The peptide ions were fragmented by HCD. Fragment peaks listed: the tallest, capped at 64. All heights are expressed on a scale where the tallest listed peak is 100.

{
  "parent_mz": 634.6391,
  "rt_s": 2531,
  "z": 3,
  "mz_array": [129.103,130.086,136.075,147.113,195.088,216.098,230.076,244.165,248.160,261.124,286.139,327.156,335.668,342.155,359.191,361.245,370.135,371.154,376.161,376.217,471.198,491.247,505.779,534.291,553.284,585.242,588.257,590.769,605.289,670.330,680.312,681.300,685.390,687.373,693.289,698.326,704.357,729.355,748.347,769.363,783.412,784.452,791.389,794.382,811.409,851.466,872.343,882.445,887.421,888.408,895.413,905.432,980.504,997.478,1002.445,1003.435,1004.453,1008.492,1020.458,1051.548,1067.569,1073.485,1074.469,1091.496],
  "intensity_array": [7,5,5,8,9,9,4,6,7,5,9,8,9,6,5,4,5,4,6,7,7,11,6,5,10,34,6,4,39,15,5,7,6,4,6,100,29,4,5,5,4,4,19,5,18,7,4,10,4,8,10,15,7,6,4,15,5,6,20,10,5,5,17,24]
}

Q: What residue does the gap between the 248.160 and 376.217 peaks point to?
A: Difference 128.057, in line with glutamine (Q) (residue mass 128.059).

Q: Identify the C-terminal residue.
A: Lysine, symbol K.

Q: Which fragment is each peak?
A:
mz,ion
147.11,y1
248.16,y2
376.22,y3
491.25,y4
605.29,y5
704.36,y6
791.39,y7
905.43,y8
1020.46,y9
1091.50,y10
195.09,b2
342.16,b3
471.20,b4
585.24,b5
698.33,b6
811.41,b7
882.45,b8
997.48,b9
129.10,y1-18
130.09,y1-17
359.19,y3-17
588.26,y5-17
887.42,y8-18
888.41,y8-17
1002.45,y9-18
1003.44,y9-17
1073.49,y10-18
1074.47,y10-17
680.31,b6-18
681.30,b6-17
794.38,b7-17
590.77,b11-18^2+
670.33,a6
783.41,a7
230.08,internal DN

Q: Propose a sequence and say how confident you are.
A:
#1 GHFENILADNSVNDQTK	very strong